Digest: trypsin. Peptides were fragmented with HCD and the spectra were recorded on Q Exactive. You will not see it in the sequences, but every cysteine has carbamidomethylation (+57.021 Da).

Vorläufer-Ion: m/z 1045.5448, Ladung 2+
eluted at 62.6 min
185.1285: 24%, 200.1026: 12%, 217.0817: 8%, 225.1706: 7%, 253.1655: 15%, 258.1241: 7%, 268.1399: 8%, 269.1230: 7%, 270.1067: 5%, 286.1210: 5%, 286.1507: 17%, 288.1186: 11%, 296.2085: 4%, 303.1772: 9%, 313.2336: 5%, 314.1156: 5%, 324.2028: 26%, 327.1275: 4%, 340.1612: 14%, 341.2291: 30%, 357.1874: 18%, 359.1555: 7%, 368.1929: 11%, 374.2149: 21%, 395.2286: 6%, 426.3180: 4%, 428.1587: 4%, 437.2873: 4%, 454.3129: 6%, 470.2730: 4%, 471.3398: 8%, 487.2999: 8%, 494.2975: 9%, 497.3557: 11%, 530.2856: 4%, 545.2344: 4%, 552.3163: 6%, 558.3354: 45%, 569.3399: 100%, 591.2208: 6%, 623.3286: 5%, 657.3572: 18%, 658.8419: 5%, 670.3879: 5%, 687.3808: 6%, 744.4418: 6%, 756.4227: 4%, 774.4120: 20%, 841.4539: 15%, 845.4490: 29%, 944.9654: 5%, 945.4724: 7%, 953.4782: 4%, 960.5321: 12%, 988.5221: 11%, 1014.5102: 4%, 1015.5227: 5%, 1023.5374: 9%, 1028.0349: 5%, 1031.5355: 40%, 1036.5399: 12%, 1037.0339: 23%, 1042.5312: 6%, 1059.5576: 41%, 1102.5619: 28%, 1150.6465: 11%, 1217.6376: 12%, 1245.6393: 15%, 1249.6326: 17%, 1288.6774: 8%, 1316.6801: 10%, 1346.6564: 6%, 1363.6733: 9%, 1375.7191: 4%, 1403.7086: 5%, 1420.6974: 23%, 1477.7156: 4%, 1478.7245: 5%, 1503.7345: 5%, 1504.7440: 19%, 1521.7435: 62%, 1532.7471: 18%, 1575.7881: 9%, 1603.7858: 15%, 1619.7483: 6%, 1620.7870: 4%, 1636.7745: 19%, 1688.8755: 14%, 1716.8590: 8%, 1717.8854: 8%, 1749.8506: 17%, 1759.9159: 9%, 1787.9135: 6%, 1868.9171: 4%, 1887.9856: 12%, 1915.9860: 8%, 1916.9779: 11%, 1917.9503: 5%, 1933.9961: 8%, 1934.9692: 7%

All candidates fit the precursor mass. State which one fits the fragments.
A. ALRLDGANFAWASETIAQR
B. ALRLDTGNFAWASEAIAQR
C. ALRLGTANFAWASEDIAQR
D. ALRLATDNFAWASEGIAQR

Answer: B
Matched ions (b and y): 15 for A, 35 for B, 14 for C and 13 for D.

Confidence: near certain
Peak identities: {"569.3399": "b5", "1521.7435": "y14", "558.3354": "y5", "1059.5576": "b10", "1031.5355": "y9", "341.2291": "b3", "845.4490": "y8", "1102.5619": "y10", "324.2028": "b3-NH3", "185.1285": "b2", "1420.6974": "y13", "1037.0339": "precursor-NH3(2+)", "374.2149": "y3", "774.4120": "y7", "1636.7745": "y15", "357.1874": "y3-NH3", "1532.7471": "b14", "286.1507": "y2-NH3", "1749.8506": "y16", "1249.6326": "y11", "841.4539": "b8", "1603.7858": "b15", "1245.6393": "b11", "1688.8755": "a16", "960.5321": "a9", "1217.6376": "a11", "1036.5399": "precursor-H2O(2+)", "200.1026": "int AQ", "988.5221": "b9", "1916.9779": "b18 13C", "288.1186": "int ASE", "1316.6801": "b12", "303.1772": "y2", "1759.9159": "a17", "1575.7881": "a15", "1363.6733": "y12", "1716.8590": "b16", "487.2999": "y4", "217.0817": "int DT", "1288.6774": "a12", "1915.9860": "b18", "359.1555": "int ASEA", "945.4724": "y17-NH3(2+) 13C", "258.1241": "int AW", "687.3808": "y6", "454.3129": "b4", "1346.6564": "y12-NH3", "1787.9135": "b17", "552.3163": "b5-NH3", "1619.7483": "y15-NH3", "1042.5312": "b10-NH3", "623.3286": "b11(2+)", "1403.7086": "b13", "313.2336": "a3", "1503.7345": "y14-H2O", "944.9654": "y17-NH3(2+)", "670.3879": "b6", "658.8419": "b12(2+)", "270.1067": "int ASE-H2O", "426.3180": "a4", "1375.7191": "a13", "437.2873": "b4-NH3", "1014.5102": "y9-NH3", "530.2856": "b10(2+)", "470.2730": "y4-NH3", "953.4782": "y17(2+)"}